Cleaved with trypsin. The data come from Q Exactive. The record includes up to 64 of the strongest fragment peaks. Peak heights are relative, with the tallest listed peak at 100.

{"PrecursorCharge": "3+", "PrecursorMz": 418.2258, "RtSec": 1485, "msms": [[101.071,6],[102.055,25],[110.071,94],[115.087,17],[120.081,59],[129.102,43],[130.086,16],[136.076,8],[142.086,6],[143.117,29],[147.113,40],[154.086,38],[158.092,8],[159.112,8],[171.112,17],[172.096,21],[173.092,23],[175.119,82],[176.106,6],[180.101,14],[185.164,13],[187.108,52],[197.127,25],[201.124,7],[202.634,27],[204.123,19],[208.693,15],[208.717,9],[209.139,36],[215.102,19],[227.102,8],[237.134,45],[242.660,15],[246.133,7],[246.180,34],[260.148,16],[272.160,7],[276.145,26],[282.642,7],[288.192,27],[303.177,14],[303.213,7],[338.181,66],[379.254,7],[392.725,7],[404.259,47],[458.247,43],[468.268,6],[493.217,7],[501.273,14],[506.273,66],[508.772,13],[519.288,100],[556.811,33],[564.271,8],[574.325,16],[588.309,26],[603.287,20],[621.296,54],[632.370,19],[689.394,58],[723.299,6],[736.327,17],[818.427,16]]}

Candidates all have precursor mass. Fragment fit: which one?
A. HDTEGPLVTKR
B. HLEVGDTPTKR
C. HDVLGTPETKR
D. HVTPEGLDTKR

Candidate D. Matches (b and y ions) = 4 for A, 4 for B, 4 for C and 16 for D.

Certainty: 99%
Labelled peaks: 175.119 (y1), 303.213 (y2), 404.259 (y3), 202.634 (y3++), 519.288 (y4), 260.148 (y4++), 632.370 (y5), 689.394 (y6), 818.427 (y7), 458.247 (y8++), 508.772 (y9++), 237.134 (b2), 338.181 (b3), 564.271 (b5), 282.642 (b5++), 621.296 (b6), 158.092 (y1-NH3), 501.273 (y4-H2O), 603.287 (b6-H2O), 209.139 (a2), 143.117 (GL-CO internal), 171.112 (GL internal), 201.124 (VT internal), 227.102 (PE internal), 102.055 (imm(E)), 110.071 (imm(H))